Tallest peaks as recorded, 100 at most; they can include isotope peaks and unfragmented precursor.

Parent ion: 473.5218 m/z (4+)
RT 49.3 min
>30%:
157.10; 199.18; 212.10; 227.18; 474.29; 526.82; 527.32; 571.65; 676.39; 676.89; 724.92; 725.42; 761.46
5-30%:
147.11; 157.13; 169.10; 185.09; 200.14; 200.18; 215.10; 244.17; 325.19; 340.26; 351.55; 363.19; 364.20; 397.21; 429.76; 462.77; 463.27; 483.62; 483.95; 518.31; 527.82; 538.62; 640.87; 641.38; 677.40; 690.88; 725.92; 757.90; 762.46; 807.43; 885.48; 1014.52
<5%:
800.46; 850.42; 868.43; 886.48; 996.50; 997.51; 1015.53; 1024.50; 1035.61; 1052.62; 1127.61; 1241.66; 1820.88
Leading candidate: IILPNVNLESAHVKSEK - almost certain, 99%
Modifications: none
Theoretical neutral mass: 1890.0575 Da
Intensity explained: 19%
Backbone bonds with an ion: 9 of 16
From protein: Probable JmjC domain-containing histone demethylation protein 2C (Jmjd1c, Q69ZK6)
Residues: 1164-1180
Order not shown by the fragments: P4-V6, S10-A11, H12-K14, S15-E16
Peaks accounted for: 147.11 = y1, 199.18 = a2, 200.18 = a2 isotope, 227.18 = b2, 325.19 = LPN internal, 340.26 = b3, 363.19 = y3, 364.20 = y6++, 885.48 = y8, 886.48 = y8 isotope, 996.50 = y9-H2O, 1014.52 = y9, 1015.53 = y9 isotope, 1127.61 = y10, 1241.66 = y11

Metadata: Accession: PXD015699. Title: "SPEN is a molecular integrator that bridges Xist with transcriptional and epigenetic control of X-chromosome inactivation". Sample from Mus musculus. Enzymatic digestion was performed using trypsin. The instrument in this experiment was Q Exactive HF-X; ions were fragmented by HCD.